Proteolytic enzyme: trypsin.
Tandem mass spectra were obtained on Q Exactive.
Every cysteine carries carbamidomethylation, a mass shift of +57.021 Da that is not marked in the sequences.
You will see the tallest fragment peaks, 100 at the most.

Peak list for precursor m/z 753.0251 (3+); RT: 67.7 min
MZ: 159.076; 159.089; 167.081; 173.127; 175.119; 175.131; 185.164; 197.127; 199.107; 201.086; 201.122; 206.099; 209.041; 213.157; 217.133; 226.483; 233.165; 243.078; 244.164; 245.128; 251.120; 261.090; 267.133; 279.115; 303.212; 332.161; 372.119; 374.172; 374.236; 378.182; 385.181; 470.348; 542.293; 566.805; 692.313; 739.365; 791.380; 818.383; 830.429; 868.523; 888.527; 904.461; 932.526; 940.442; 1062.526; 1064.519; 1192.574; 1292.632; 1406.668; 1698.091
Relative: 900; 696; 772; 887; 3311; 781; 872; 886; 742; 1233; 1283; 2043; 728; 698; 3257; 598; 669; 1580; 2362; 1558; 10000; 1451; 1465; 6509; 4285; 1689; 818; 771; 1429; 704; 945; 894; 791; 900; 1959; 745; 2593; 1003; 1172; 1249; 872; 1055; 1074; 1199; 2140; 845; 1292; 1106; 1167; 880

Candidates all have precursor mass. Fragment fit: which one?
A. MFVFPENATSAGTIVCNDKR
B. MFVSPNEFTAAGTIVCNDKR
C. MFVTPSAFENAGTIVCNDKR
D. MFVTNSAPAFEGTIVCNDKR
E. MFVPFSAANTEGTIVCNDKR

The answer is E, MFVPFSAANTEGTIVCNDKR. Totals of matched b and y ions: 10 for A, 9 for B, 9 for C, 9 for D and 13 for E.

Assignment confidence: confident, 99%
What each peak is: int SA 159.076, y1 175.119, int IV-CO 185.164, int VP 197.127, int IV 213.157, int PF-CO 217.133, int PF 245.128, a2 251.120, b2 279.115, y2 303.212, int PFS 332.161, b3 378.182, y5 692.313, y13(2+) 739.365, y6 791.380, y15(2+) 818.383, y7 904.461, y17(2+) 940.442, y9 1062.526, y11 1292.632, y12 1406.668